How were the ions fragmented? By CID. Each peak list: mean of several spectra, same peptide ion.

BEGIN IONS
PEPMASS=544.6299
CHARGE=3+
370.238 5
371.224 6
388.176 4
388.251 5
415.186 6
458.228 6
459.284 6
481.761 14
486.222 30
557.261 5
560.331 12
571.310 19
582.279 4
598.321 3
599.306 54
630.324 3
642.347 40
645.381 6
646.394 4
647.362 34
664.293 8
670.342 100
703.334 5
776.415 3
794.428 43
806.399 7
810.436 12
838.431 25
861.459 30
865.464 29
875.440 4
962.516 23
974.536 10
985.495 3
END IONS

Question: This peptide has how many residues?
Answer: Residues: 15.

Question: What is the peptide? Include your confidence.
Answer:
#1 REEALAPAFSTAQLK	almost certain, 99%

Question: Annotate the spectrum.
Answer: 370.238 -> y3-H2O; 371.224 -> y3-NH3; 388.176 -> int. STAQ; 388.251 -> y3; 415.186 -> b3; 458.228 -> a4; 459.284 -> y4; 481.761 -> y9^2; 486.222 -> b4; 560.331 -> y5; 571.310 -> a5; 582.279 -> b5-NH3; 599.306 -> b5; 642.347 -> a6; 647.362 -> y6; 670.342 -> b6; 776.415 -> y7-H2O; 794.428 -> y7; 810.436 -> a8; 838.431 -> b8; 865.464 -> y8; 962.516 -> y9; 985.495 -> b9

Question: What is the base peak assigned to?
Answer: The peak at m/z 670.342 is b6: the first 6 residues (REEALA), charge 1+.

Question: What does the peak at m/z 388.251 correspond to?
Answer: The ion y3 gives the peak at m/z 388.251; it corresponds to the last 3 residues (QLK), charge 1+.

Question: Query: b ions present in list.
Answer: b3, b4, b5, b6, b8 and b9.